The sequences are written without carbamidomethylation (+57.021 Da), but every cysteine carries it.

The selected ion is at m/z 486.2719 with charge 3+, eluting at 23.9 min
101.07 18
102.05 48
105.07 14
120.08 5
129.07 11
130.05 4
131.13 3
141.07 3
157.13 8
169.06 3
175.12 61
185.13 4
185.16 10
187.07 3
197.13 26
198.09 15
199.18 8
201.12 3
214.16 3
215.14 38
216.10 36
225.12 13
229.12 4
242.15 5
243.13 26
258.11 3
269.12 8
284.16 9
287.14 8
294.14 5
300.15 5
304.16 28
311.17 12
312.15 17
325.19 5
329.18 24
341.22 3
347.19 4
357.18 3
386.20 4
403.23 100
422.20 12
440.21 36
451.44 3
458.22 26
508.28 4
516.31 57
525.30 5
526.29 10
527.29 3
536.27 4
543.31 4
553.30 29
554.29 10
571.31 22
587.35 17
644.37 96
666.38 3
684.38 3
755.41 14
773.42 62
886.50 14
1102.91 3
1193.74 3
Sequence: ELSQILEGAIVER [99%]
Mods: none; Elemental formula: C63H109N17O22; Precursor error: +0.4 ppm; Bonds covered: 10 of 12; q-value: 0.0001; Source protein: Methionine aminopeptidase (map, A0A1V3A7Z3); Residues: 146-158; Residues the ladder does not order: E1-L2, S3-Q4
Marked peaks:
* 101.07 = Q immonium
* 102.05 = a1
* 129.07 = internal GA
* 157.13 = internal AI-CO
* 169.06 = internal EG-H2O
* 175.12 = y1
* 185.13 = internal AI
* 187.07 = internal EG
* 198.09 = internal SQ-H2O
* 201.12 = internal LS
* 214.16 = internal QI-CO
* 215.14 = a2
* 216.10 = internal SQ
* 225.12 = b2-H2O
* 229.12 = internal VE
* 242.15 = internal QI
* 243.13 = b2
* 258.11 = internal EGA
* 287.14 = y2-NH3
* 300.15 = internal LEG
* 304.16 = y2
* 311.17 = internal LSQ-H2O
* 312.15 = b3-H2O
* 329.18 = internal LSQ
* 341.22 = internal GAIV
* 386.20 = y3-NH3
* 403.23 = y3
* 440.21 = b4-H2O
* 458.22 = b4
* 516.31 = y4
* 543.31 = a5
* 553.30 = b5-H2O
* 571.31 = b5
* 587.35 = y5
* 644.37 = y6
* 666.38 = b6-H2O
* 755.41 = y7-H2O
* 773.42 = y7
* 886.50 = y8

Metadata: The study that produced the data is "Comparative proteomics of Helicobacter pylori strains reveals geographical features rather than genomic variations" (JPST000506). Sample conditions: organism: Helicobacter pylori. For digestion, trypsin was used.